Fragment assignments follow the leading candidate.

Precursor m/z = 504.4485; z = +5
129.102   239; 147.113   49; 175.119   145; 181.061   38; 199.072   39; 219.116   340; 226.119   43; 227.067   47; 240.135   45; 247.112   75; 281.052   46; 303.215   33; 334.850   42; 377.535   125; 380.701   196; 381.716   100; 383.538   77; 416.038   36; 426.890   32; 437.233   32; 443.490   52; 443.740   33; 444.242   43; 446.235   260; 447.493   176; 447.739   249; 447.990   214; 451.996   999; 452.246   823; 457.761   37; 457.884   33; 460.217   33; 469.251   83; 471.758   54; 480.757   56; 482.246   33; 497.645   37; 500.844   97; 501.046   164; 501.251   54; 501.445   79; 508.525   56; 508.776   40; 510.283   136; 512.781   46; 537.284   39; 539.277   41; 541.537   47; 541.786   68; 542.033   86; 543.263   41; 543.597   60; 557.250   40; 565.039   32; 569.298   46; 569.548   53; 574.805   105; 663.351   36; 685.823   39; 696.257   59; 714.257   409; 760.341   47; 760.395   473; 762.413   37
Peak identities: 175.119 -> y1, 303.215 -> y2, 762.413 -> y6, 381.716 -> y6^2+, 446.235 -> y7^2+, 510.283 -> y8^2+, 574.805 -> y9^2+, 383.538 -> y9^3+, 469.251 -> y11^3+, 482.246 -> y19^5+, 227.067 -> b2, 714.257 -> b6, 557.250 -> b9^2+, 685.823 -> b11^2+, 543.263 -> b13^3+, 437.233 -> y7-18^2+, 696.257 -> b6-18, 199.072 -> a2, 500.844 -> precursor-18^5+, 501.046 -> precursor-17^5+, 460.217 -> ESSR internal, 501.251 -> precursor-17^5+ M+1, 543.597 -> b13^3+ M+1
Proposed sequence: [Gln->pyro-Glu]-QDEDKDKRDKEEKESSREKR, strong
Explained intensity: 29%
Backbone bonds with an ion: 10 of 19
Protein match: Serine/arginine repetitive matrix protein 1 (SRRM1, Q8IYB3)
Protein positions: 147-166
Taxon: Homo sapiens
Observed mass: 2517.206 Da
Stretches of unproven order: E3-D6, K7-D9, K10-E11, S15-E18

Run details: Sample organism: Homo sapiens. Sample details: clinical group: histologically normal; time: fetal; material: gut; extract: basic reversed-phase peptide fractionation; method: basic reversed-phase fractionation, LTQ Orbitrap Elite; fraction: 21. Cleaved with trypsin. Fragmentation by HCD.